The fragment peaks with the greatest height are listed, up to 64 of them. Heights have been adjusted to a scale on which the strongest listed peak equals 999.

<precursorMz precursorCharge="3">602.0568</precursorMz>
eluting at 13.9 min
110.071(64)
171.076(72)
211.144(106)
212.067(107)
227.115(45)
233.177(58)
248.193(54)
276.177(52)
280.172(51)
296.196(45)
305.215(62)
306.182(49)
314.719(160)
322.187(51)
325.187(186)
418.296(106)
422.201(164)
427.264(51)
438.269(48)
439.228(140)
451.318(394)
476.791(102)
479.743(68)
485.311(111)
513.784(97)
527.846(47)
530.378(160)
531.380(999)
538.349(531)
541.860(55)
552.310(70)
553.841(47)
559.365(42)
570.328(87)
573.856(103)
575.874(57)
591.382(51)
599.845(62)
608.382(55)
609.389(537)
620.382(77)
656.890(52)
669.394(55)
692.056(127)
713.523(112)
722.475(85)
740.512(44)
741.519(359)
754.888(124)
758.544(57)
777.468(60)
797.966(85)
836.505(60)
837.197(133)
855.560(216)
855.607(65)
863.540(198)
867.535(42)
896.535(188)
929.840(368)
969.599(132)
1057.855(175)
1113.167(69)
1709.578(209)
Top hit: [TMTpro]-ILPLNNLLASK[TMTpro]
Confidence in the match: very strong
Not ruled out: none found
PTMs: a TMTpro tag on the N-terminus and a TMTpro tag on K11 | Precursor error: +0.4 ppm | Matched intensity: 49% | Bonds covered: 9 of 10 | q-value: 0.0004 | Protein match: Gamma-aminobutyric acid receptor subunit alpha-3 (GABRA3, P34903) | Position in protein: 135-145 | Precursor neutral mass: 1803.149 Da
Fragment ions: 211.144 = int(LP), 305.215 = tag ion, 325.187 = int(PLN), 418.296 = b1+, 438.269 = int(LPLN), 439.228 = int(PLNN), 451.318 = y1+, 531.380 = b2+, 538.349 = y2+, 552.310 = int(PLNNL), 591.382 = y3-H2O+, 609.389 = y3+, 713.523 = a4+, 722.475 = y4+, 741.519 = b4+, 855.560 = b5+, 969.599 = b6+

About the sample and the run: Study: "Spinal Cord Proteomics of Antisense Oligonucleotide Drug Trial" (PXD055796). Source species: Homo sapiens. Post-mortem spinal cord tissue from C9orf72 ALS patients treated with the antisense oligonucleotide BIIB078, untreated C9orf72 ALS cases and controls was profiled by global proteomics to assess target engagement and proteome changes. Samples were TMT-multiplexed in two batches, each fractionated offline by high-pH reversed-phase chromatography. Conditions of this sample: run type: fraction series; material: spinal cord tissue; extract: high-pH reversed-phase peptide fraction; fraction: 58. Digestion: trypsin. The fragmentation method was HCD, and the measurements were made on Orbitrap Astral.